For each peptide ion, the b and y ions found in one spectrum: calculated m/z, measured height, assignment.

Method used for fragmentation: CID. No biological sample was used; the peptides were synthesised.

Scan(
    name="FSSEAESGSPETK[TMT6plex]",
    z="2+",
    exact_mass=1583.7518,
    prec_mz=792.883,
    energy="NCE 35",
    msms=[(376.276, 8, "y1"), (451.182, 2, "b4"), (467.756, 1, "y7++"), (477.323, 12, "y2"), (522.219, 2, "b5"), (606.366, 5, "y3"), (632.317, 1, "y10++"), (651.262, 6, "b6"), (675.833, 2, "y11++"), (703.419, 100, "y4"), (738.294, 5, "b7"), (847.472, 36, "y6"), (882.348, 19, "b9"), (934.504, 34, "y7"), (1063.547, 14, "y8"), (1108.443, 2, "b11"), (1134.584, 6, "y9"), (1209.491, 2, "b12")]
)

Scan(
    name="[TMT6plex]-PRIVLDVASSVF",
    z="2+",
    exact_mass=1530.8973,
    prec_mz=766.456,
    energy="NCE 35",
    msms=[(265.155, 5, "y2"), (439.219, 2, "y4"), (462.297, 60, "b6++"), (511.832, 12, "b7++"), (547.350, 26, "b8++"), (590.866, 53, "b9++"), (596.408, 2, "b3"), (603.348, 2, "y11++"), (609.324, 5, "y6"), (634.382, 51, "b10++"), (683.916, 100, "b11++"), (695.477, 7, "b4"), (724.351, 2, "y7"), (808.561, 7, "b5"), (923.588, 26, "b6"), (1022.656, 14, "b7"), (1093.693, 16, "b8"), (1180.725, 7, "b9"), (1267.757, 12, "b10")]
)

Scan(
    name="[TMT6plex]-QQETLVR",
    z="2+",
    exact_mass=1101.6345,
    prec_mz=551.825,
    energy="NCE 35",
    msms=[(175.119, 32, "y1"), (274.187, 5, "y2"), (358.229, 33, "b1"), (373.214, 2, "y6++"), (387.271, 6, "y3"), (486.287, 36, "b2"), (488.319, 86, "y4"), (615.330, 76, "b3"), (617.362, 13, "y5"), (716.378, 50, "b4"), (745.420, 38, "y6"), (829.462, 100, "b5"), (928.530, 87, "b6")]
)

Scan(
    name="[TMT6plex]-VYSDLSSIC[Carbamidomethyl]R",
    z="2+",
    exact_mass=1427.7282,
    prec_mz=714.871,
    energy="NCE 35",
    msms=[(329.239, 20, "b1"), (335.150, 2, "y2"), (448.234, 3, "y3"), (492.302, 11, "b2"), (535.266, 4, "y4"), (579.334, 4, "b3"), (622.298, 9, "y5"), (694.361, 100, "b4"), (735.382, 95, "y6"), (807.445, 9, "b5"), (850.409, 6, "y7"), (894.477, 9, "b6"), (937.441, 16, "y8"), (981.509, 11, "b7"), (1094.593, 7, "b8"), (1100.504, 45, "y9"), (1254.624, 8, "b9")]
)

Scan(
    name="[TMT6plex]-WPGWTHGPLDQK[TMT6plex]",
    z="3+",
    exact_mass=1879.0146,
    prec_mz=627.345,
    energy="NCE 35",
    msms=[(376.276, 30, "y1"), (415.253, 21, "y5++"), (416.250, 35, "b1"), (443.763, 42, "y6++"), (497.758, 29, "b6++"), (504.334, 94, "y2"), (512.293, 40, "y7++"), (513.302, 31, "b2"), (526.269, 87, "b7++"), (562.817, 10, "y8++"), (570.324, 14, "b3"), (574.796, 4, "b8++"), (619.361, 32, "y3"), (631.338, 3, "b9++"), (655.856, 3, "y9++"), (684.367, 3, "y10++"), (688.851, 100, "b10++"), (732.445, 49, "y4"), (752.880, 15, "b11++"), (756.403, 24, "b4"), (829.498, 81, "y5"), (857.451, 62, "b5"), (886.520, 91, "y6"), (994.510, 34, "b6"), (1023.578, 5, "y7"), (1051.531, 10, "b7"), (1124.626, 1, "y8")]
)

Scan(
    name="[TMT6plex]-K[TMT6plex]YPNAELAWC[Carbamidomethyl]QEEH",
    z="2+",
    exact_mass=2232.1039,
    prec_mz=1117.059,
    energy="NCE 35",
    msms=[(542.221, 2, "y4"), (587.428, 20, "b1"), (637.879, 4, "b7++"), (673.398, 14, "b8++"), (702.251, 9, "y5"), (750.491, 16, "b2"), (766.437, 5, "b9++"), (846.453, 9, "b10++"), (847.544, 2, "b3"), (888.331, 16, "y6"), (910.482, 12, "b11++"), (959.368, 10, "y7"), (961.587, 10, "b4"), (975.003, 41, "b12++"), (1032.624, 9, "b5"), (1039.525, 100, "b13++"), (1072.452, 11, "y8"), (1161.667, 18, "b6"), (1201.494, 4, "y9"), (1272.531, 2, "y10"), (1274.751, 20, "b7"), (1345.788, 24, "b8"), (1483.627, 12, "y12"), (1531.867, 16, "b9"), (1646.690, 6, "y13"), (1691.898, 2, "b10"), (1819.957, 2, "b11"), (1948.999, 2, "b12")]
)

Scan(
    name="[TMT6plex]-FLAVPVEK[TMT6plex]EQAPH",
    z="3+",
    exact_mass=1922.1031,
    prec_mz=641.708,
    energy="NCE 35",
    msms=[(253.130, 8, "y2"), (324.167, 1, "y3"), (377.239, 2, "b1"), (469.766, 3, "y6++"), (490.323, 2, "b2"), (534.288, 2, "y7++"), (561.360, 8, "b3"), (581.268, 1, "y5"), (632.348, 5, "y9++"), (660.428, 16, "b4"), (671.929, 6, "b8++"), (736.450, 14, "b9++"), (773.943, 2, "y12++"), (800.479, 36, "b10++"), (835.998, 100, "b11++"), (856.549, 1, "b6"), (884.524, 15, "b12++"), (985.592, 1, "b7")]
)

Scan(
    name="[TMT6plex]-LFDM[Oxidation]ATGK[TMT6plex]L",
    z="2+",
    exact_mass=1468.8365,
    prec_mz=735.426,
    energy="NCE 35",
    msms=[(343.254, 15, "b1"), (489.360, 3, "y2"), (490.323, 11, "b2"), (546.381, 11, "y3"), (564.302, 1, "y8++"), (605.350, 100, "b3"), (647.429, 15, "y4"), (669.878, 41, "b8++"), (718.466, 11, "y5"), (752.385, 4, "b4"), (823.422, 5, "b5"), (865.501, 47, "y6"), (924.470, 4, "b6"), (980.528, 9, "y7"), (981.491, 3, "b7"), (1127.597, 13, "y8")]
)